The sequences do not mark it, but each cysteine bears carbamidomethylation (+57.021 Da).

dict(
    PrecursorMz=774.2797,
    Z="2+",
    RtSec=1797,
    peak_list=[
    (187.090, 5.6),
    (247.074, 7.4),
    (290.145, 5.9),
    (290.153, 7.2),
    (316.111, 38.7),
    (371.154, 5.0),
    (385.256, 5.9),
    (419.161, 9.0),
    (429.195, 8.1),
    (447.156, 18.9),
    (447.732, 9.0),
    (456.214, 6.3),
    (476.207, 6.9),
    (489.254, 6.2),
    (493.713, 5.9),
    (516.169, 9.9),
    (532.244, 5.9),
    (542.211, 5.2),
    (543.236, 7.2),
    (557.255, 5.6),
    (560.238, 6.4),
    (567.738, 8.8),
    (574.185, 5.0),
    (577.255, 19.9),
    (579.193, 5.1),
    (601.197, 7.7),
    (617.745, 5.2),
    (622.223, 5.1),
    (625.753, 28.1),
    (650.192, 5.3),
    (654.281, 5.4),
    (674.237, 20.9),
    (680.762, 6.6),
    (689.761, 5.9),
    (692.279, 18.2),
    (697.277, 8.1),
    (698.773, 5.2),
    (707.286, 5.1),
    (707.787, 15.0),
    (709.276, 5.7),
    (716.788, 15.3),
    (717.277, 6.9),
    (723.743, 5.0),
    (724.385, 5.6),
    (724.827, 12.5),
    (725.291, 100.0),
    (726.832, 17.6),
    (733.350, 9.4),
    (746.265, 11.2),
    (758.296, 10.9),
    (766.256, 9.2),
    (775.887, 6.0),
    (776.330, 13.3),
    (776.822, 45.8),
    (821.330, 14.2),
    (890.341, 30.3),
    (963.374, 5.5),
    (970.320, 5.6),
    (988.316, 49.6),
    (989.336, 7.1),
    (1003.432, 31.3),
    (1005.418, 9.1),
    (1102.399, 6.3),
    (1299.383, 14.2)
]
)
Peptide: AEDMLS(+79.97)EDTDADR (0.99)
Modifications: phosphorylation on S6
Molecular formula: C56H91N16O31PS
Monoisotopic mass: 1546.5494 Da
Mass error: -3.0 ppm
Matched intensity: 50%
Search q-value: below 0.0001
Protein match: Serine/threonine-protein kinase WNK2 (WNK2, Q9Y3S1)
Position in protein: 1257-1269
Neutral mass: 1546.545 Da
Order not fixed by the main ion series: A1-E2, D10-A11, D12-R13
Fragment assignments:
ion	m/z
p-H3PO4^2	725.29
y8	988.32
b3	316.11
y9-H3PO4	1003.43
y8-H3PO4	890.34
y11^2	674.24
y5	577.26
b4	447.16
y6	692.28
y7	821.33
b7-H3PO4	758.30
y10-H3PO4^2	567.74
int(DM)	247.07
y4	476.21
b5	560.24
y12-H3PO4^2	689.76
y2	290.15
a5	532.24
y8-H2O	970.32
y9-H2O^2	542.21

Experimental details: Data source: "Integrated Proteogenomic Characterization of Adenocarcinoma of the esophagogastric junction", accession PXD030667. The origin of the sample is Homo sapiens. The protease used was trypsin. The spectra were recorded on autoflex.